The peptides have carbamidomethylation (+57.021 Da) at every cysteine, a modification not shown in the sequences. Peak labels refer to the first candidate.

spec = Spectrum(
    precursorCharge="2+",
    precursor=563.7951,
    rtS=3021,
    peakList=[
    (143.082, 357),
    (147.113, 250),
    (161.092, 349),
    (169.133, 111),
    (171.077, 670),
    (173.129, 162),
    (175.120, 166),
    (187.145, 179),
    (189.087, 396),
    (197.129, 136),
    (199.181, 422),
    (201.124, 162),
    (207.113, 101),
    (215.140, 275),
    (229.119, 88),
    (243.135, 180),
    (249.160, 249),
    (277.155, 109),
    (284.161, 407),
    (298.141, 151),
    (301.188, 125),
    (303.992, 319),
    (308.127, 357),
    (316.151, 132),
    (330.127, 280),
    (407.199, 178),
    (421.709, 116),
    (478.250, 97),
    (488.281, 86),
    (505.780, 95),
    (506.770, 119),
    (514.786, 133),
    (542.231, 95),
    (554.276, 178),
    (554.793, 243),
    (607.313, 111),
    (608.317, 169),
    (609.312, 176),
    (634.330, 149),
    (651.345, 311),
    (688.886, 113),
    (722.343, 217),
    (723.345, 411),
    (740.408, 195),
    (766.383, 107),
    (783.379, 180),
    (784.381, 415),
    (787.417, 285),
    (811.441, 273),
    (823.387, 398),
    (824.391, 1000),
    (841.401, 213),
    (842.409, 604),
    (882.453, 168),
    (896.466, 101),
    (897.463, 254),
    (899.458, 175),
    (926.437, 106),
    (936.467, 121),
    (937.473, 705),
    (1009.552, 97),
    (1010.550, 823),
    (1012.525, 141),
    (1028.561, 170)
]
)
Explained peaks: y1 (175.12), y6 (740.41), y7 (811.44), b3 (316.15), b3-H2O (298.14), prec-H2O++ (554.79)
Call: DSLASELHVR, 90%
Modifications: none
Chemical formula: C47H79N15O17
Theoretical neutral mass: 1125.5778 Da
Precursor mass error: -1.9 ppm
Share of listed intensity explained: 7%
Cleavages seen: 3 of 9
From protein: Chromosome 1 C21orf91 homolog (C1H21orf91, F6R0W6)
Position in protein: 260-269
Taxon: Bos taurus
Observed mass: 1125.576 Da
Residues whose order the peaks leave open: D1-L3, S5-V9

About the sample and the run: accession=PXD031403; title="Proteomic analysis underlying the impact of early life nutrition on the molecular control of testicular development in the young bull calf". Organism: Bos taurus. Experimental condition: material: testes parenchyma. Digest: trypsin. These are HCD spectra acquired on Q Exactive.